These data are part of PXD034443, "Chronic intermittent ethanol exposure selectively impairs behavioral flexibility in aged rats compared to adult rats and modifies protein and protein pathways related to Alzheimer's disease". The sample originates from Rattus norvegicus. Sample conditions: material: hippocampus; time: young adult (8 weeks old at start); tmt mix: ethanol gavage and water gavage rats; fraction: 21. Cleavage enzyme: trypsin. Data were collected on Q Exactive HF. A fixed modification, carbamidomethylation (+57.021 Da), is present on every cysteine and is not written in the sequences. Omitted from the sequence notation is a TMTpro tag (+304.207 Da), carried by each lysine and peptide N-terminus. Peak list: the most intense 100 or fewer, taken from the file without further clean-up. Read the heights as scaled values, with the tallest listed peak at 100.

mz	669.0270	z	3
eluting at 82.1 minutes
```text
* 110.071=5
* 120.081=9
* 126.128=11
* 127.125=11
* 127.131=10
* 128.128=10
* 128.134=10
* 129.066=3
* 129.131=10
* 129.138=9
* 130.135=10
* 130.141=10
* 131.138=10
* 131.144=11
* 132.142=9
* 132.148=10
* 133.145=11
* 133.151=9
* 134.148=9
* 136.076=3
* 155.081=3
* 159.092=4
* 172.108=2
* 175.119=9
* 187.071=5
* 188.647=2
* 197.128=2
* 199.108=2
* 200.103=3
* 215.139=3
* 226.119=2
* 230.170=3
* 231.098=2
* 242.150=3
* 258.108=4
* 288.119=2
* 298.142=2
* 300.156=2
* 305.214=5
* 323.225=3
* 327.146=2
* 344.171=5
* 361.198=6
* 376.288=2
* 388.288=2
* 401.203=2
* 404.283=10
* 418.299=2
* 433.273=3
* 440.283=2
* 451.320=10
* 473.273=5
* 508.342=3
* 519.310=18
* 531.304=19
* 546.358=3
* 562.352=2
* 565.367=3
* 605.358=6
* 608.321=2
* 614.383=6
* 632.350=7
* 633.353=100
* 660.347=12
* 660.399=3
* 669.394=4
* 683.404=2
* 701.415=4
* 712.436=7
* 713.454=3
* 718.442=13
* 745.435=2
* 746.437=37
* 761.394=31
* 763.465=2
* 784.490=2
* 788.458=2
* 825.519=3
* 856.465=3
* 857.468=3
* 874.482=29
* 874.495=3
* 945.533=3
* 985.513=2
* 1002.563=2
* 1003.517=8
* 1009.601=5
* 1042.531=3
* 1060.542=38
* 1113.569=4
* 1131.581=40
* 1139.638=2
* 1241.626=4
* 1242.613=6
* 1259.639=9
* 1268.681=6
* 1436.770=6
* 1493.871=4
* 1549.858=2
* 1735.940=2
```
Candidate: VDNIQAGELTEGIWR
Match confidence: almost certain, 99%
Error: -0.5 ppm; Share of listed intensity explained: 75%; Backbone bonds with an ion: 13 of 14; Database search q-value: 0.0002; Protein match: FACT complex subunit SSRP1 (Ssrp1, Q04931); Protein positions: 40-54; Residues whose order the peaks leave open: G12-I13
Ion assignments: 175.119 (y1+), 361.198 (y2+), 531.304 (y4+), 660.347 (y5+), 761.394 (y6+), 874.482 (y7+), 1003.517 (y8+), 1060.542 (y9+), 1259.639 (y11+), 404.283 (b1+), 519.310 (b2+), 633.353 (b3+), 746.437 (b4+), 874.495 (b5+), 945.533 (b6+), 1002.563 (b7+), 344.171 (y2-NH3+), 856.465 (y7-H2O+), 1042.531 (y9-H2O+), 1241.626 (y11-H2O+), 1242.613 (y11-NH3+), 376.288 (a1+), 605.358 (a3+), 718.442 (a4+), 129.066 (int AG), 172.108 (int QA-CO), 187.071 (int GE), 197.128 (int LT-H2O), 200.103 (int QA), 215.139 (int LT), 231.098 (int TE), 242.150 (int IQ), 258.108 (int AGE), 288.119 (int TEG), 300.156 (int GEL), 401.203 (int GELT), 159.092 (W immonium), 305.214 (intact tag), 126.128 (reporter), 127.125 (reporter), 127.131 (reporter), 128.128 (reporter), 128.134 (reporter), 129.131 (reporter), 129.138 (reporter), 130.135 (reporter), 130.141 (reporter), 131.138 (reporter), 131.144 (reporter), 132.142 (reporter), 132.148 (reporter), 133.145 (reporter), 133.151 (reporter), 134.148 (reporter), 857.468 (y7-H2O+ 13C)